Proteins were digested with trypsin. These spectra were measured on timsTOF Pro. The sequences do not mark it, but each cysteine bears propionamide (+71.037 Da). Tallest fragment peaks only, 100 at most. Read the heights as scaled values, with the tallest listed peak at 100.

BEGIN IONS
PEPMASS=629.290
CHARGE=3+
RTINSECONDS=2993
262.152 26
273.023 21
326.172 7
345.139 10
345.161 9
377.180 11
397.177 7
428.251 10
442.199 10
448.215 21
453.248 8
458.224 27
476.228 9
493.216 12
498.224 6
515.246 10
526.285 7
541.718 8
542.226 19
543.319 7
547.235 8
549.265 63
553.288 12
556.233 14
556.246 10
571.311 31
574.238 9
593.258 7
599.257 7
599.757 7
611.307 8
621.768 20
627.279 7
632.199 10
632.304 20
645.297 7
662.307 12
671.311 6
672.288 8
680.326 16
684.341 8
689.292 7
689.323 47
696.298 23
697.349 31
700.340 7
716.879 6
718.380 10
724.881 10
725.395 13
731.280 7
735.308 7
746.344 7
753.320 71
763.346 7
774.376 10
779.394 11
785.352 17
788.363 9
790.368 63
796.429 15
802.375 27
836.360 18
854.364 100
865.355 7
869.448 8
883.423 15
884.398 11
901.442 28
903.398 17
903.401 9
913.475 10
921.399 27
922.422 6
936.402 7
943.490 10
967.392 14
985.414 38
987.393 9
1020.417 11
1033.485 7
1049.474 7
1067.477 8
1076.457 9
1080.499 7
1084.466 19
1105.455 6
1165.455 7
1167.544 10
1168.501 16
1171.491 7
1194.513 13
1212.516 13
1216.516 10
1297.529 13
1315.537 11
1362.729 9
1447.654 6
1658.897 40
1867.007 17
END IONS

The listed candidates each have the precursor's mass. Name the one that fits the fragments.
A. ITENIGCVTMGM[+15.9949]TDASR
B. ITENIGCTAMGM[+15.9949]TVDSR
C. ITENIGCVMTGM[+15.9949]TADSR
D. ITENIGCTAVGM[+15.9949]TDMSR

ITENIGCVMTGM[+15.9949]TADSR (C). For the b and y ions, the match counts are 14 for A, 8 for B, 16 for C and 7 for D.

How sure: confident
Fragment annotation: 262.152 y2, 326.172 b3-H2O, 345.139 internal-TEN, 345.161 internal-IGC, 377.180 y3, 448.215 y4, 458.224 b4, 493.216 y9++, 549.265 y5, 553.288 b5-H2O, 571.311 b5, 611.307 b6-NH3, 632.304 y6-CH4SO, 689.323 y7-CH4SO, 696.298 y6, 735.308 y7-H2O, 753.320 y7, 774.376 a7, 785.352 b7-NH3, 790.368 y8-CH4SO, 802.375 b7, 836.360 y15++, 854.364 y8, 883.423 b8-H2O, 901.442 b8, 967.392 y9-H2O, 985.414 y9, 1084.466 y10, 1297.529 y12-H2O, 1315.537 y12